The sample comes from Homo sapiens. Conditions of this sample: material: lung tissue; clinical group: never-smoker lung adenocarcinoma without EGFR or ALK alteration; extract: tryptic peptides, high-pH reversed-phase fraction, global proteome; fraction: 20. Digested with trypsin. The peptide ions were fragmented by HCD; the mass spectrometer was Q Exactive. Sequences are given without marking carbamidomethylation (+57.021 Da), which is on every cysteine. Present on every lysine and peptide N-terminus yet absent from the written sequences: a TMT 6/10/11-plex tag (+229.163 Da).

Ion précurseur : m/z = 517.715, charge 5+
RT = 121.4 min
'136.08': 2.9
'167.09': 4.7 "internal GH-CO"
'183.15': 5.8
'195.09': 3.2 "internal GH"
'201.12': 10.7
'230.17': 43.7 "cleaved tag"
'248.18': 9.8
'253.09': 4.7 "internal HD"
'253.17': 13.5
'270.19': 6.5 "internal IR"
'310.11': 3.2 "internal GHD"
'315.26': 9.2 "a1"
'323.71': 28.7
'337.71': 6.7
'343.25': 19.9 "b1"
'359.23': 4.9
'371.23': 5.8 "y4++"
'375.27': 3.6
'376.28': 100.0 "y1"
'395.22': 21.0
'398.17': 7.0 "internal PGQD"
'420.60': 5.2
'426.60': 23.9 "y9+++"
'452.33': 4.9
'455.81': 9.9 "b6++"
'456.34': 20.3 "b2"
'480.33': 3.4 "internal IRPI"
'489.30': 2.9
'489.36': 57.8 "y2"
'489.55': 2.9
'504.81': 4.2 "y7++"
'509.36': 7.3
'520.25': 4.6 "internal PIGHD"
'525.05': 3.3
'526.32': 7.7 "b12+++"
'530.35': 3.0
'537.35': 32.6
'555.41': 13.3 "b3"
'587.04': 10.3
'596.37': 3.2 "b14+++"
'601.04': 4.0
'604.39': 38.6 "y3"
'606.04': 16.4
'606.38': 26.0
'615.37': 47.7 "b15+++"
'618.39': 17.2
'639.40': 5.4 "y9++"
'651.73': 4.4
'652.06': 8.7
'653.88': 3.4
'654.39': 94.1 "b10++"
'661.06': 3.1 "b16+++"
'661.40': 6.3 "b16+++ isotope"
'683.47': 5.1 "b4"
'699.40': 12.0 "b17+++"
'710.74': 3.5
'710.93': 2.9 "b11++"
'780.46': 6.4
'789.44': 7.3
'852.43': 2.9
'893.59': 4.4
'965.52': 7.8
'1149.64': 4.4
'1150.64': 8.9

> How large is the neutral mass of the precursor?
2583.539 Da = 5 × (m/z − 1.00728).

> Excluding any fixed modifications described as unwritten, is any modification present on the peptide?
No modifications to list.

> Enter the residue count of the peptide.
The peptide is 19 residues long.

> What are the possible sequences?
ILVQARPGQDIRPIGHDIK
Conf.: 0.99

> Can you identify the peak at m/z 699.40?
m/z 699.40 is assigned as b17+++, that is, the first 17 residues (ILVQARPGQDIRPIGHD), charge 3+.

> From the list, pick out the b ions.
b1, b2, b3, b4, b6, b10, b11, b12, b14, b15, b16 and b17.

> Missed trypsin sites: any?
Missed sites: 0.